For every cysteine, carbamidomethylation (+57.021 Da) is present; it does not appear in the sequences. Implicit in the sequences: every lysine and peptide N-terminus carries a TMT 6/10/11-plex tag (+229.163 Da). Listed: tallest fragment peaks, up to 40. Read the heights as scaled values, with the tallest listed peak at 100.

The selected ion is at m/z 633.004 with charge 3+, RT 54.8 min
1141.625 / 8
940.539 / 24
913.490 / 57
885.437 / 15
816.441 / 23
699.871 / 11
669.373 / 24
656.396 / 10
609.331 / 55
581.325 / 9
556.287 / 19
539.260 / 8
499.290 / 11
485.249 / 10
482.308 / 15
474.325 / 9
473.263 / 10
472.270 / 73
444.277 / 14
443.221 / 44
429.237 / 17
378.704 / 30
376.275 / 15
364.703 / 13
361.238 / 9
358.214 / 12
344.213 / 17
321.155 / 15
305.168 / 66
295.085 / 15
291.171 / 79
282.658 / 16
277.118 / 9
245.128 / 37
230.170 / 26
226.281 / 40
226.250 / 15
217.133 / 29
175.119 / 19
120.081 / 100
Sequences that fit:
  NQHFEVPFIAFYR | 99%
Mods: only the fixed ones
Elemental formula: C89[13C]4H130N21[15N]O21
Calculated monoisotopic mass: 1895.9885 Da
Protein match: Transcription elongation factor SPT6 (SUPT6H, Q7KZ85)
Observed mass: 1895.990 Da
Annotation: 120.08 is Imm-F | 472.27 is b2 | 305.17 is b3(2+) | 913.49 is y7 | 609.33 is b3 | 443.22 is b5(2+) | 245.13 is int(PF) | 378.70 is b4(2+) | 217.13 is int(PF-28) | 230.17 is tag ion | 669.37 is y5 | 816.44 is y6 | 175.12 is y1 | 556.29 is y4 | 344.21 is b1 | 885.44 is b5 | 321.16 is y2-17 | 444.28 is a2 | 358.21 is int(PFI) | 485.25 is y3 | 581.33 is a3 | 277.12 is int(FE) | 539.26 is y4-17

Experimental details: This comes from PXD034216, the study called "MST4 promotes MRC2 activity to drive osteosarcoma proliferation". The sample was sourced from Homo sapiens. Sample details: strain: SaOS-2; material: osteosarcoma cells; tmt mix: MST4 overexpression and empty vector control, three replicates each. Cleaved with trypsin. Fragmentation: HCD; instrument: Orbitrap Fusion.